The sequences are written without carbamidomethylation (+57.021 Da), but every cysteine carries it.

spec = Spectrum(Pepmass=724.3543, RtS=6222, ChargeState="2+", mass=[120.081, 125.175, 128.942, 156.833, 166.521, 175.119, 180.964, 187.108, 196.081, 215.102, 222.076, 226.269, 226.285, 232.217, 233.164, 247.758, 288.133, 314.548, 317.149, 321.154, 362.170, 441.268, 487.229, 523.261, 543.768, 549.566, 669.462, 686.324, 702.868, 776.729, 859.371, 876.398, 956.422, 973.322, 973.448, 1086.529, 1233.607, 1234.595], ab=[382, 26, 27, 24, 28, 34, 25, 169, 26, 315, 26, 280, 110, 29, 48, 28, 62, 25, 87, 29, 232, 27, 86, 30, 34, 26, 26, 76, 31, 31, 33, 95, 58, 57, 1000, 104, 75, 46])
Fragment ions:
- 175.119: y1
- 523.261: y4
- 686.324: y5
- 876.398: y6
- 973.448: y7
- 487.229: y7^2
- 1086.529: y8
- 543.768: y8^2
- 1233.607: y9
- 215.102: b2
- 362.170: b3
- 321.154: y2-17
- 859.371: y6-17
- 956.422: y7-17
- 187.108: a2
- 288.133: int. PW[+3.9949]
- 120.081: imm F
Proposed sequence: DVFLPW[+3.9949]YNAYR
Confidence: 0.90
Mods: oxidation to kynurenine on W6
Mass error: +0.6 ppm
Backbone bonds with an ion: 7 of 10
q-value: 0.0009
Taxon: Chlamydomonas reinhardtii
Order not fixed by the main ion series: D1-V2, N8-Y10

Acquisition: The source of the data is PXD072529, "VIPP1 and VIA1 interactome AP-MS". Species listed for the study: Synechocystis sp. PCC 6803 and Chlamydomonas reinhardtii. Recorded for this sample: extract: co-immunoprecipitation eluate, in-gel trypsin digest. The digesting enzyme was trypsin. Fragmentation: HCD.